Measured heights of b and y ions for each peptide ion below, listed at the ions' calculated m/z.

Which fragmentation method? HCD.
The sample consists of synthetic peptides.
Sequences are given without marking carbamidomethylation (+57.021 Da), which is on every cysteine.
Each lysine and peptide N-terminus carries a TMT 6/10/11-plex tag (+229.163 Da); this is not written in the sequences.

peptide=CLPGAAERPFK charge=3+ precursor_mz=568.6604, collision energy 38
310.702	23	y3²⁺
376.276	39	y1
388.753	18	y4²⁺
390.201	75	b1
503.285	55	b2
523.344	18	y2
542.792	23	b8²⁺
552.822	4	y8²⁺
600.338	3	b3
601.348	59	y9²⁺
620.397	100	y3
657.359	23	b4
657.890	22	y10²⁺
728.396	28	b5
799.433	14	b6
928.476	9	b7
1201.689	12	y9

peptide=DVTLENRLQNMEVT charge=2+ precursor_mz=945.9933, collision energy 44
120.066	3	y1
219.134	2	y2
345.197	100	b1
444.266	28	b2
479.217	3	y4
529.296	6	b7²⁺
545.313	37	b3
585.838	2	b8²⁺
649.867	2	b9²⁺
658.397	26	b4
706.888	5	b10²⁺
772.409	2	b11²⁺
787.440	24	b5
836.930	2	b12²⁺
901.483	8	b6
1104.547	4	y9
1346.673	2	y11
1447.721	2	y12
1546.789	2	y13

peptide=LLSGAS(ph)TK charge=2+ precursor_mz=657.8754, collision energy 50
343.254	100	b1
376.276	37	y1
456.338	28	b2
477.323	12	y2
543.370	15	b3
600.392	12	b4
671.429	7	b5

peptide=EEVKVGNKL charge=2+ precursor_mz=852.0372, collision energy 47
359.213	44	b1
472.794	3	b4²⁺
488.255	100	b2
489.360	9	y2
558.879	3	y6²⁺
587.324	35	b3
603.403	9	y3
660.424	25	y4
759.493	13	y5
944.582	32	b4
1043.650	4	b5
1100.672	3	b6
1116.750	3	y6
1214.714	4	b7

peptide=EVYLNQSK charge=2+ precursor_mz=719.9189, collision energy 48
359.213	100	b1
376.276	14	y1
458.281	54	b2
463.308	13	y2
591.366	4	y3
621.345	31	b3
705.409	6	y4
734.429	6	b4
818.493	3	y5
848.472	4	b5
981.557	1	y6

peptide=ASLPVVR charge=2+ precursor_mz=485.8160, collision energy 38
175.119	98	y1
274.187	6	y2
301.207	14	b1
388.239	27	b2
470.309	17	y4
501.323	100	b3
583.393	6	y5
598.376	13	b4
670.425	22	y6
697.445	70	b5
796.513	17	b6

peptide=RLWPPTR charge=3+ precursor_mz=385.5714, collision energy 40
175.119	100	y1
187.113	1	y3²⁺
193.639	72	b1²⁺
235.640	18	y4²⁺
250.181	15	b2²⁺
276.167	8	y2
343.221	59	b3²⁺
373.219	91	y3
386.271	33	b1
391.747	32	b4²⁺
440.274	8	b5²⁺
470.272	95	y4
490.798	5	b6²⁺
499.355	5	b2
656.352	9	y5
685.435	4	b3
769.436	7	y6

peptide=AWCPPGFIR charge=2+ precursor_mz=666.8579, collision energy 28
175.119	60	y1
288.203	5	y2
301.207	70	b1
487.287	41	b2
589.346	7	y5
647.317	100	b3
686.398	88	y6
744.370	5	b4
846.429	36	y7
898.444	15	b6
1032.508	41	y8
1045.513	22	b7
1158.597	18	b8

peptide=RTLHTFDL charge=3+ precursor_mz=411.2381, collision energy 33
132.102	34	y1
193.639	1	b1²⁺
244.163	3	b2²⁺
247.129	17	y2
300.705	4	b3²⁺
369.235	90	b4²⁺
386.271	3	b1
419.758	48	b5²⁺
487.319	1	b2
493.293	23	b6²⁺
550.806	100	b7²⁺
600.403	5	b3
737.462	3	b4

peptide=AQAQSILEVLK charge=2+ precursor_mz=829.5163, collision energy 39
301.207	68	b1
376.276	100	y1
429.266	78	b2
489.360	69	y2
500.303	51	b3
588.428	49	y3
628.362	61	b4
715.394	70	b5
717.471	35	y4
828.478	48	b6
830.555	40	y5
941.562	30	b7
943.639	11	y6
1030.671	16	y7
1070.604	43	b8
1158.729	7	y8
1169.673	19	b9
1229.767	9	y9
1282.757	7	b10
1357.825	4	y10

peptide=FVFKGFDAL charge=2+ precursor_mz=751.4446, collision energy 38
377.239	27	b1
476.307	19	b2
490.820	9	b4²⁺
519.331	7	b5²⁺
592.865	6	b6²⁺
623.375	9	b3
650.379	100	b7²⁺
685.897	11	b8²⁺
879.514	8	y6
1026.582	11	y7
1125.651	9	y8

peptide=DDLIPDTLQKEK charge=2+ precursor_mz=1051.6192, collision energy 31
345.197	9	b1
376.276	13	y1
460.224	34	b2
505.318	4	y2
573.308	40	b3
602.887	15	y6²⁺
686.392	100	b4
708.927	32	y8²⁺
765.469	6	y9²⁺
799.464	2	b10²⁺
822.011	16	y10²⁺
862.576	8	y3
863.985	7	b11²⁺
879.524	15	y11²⁺
898.472	22	b6
990.635	6	y4
999.520	3	b7
1103.719	3	y5
1112.604	2	b8
1204.767	27	y6
1240.662	4	b9
1319.793	2	y7
1416.846	92	y8
1529.930	6	y9
1643.014	8	y10
1726.963	2	b11
1758.041	2	y11